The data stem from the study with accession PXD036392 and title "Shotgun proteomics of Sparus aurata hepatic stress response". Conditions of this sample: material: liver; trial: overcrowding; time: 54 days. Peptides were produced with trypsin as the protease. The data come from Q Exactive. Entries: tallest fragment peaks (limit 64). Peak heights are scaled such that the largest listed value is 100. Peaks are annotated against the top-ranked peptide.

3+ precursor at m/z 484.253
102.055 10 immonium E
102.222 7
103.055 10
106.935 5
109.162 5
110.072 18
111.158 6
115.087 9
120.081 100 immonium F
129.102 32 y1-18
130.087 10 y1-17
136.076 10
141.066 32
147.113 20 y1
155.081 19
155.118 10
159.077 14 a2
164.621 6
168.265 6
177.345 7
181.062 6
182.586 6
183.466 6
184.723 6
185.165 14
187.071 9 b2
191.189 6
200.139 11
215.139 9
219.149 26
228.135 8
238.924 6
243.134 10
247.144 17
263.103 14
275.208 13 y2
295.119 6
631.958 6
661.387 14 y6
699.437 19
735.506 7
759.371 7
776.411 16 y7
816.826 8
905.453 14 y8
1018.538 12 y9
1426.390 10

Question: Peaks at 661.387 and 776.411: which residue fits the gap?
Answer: The match is aspartate (D): gap 115.024, residue mass 115.027.

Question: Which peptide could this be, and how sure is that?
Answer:
  ADFVLEDGTLDKK: 0.99

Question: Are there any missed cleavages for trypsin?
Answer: The peptide has 1, after K12.

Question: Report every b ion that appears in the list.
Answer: b2.

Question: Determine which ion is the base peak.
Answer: m/z 120.081: immonium F, the immonium ion of phenylalanine.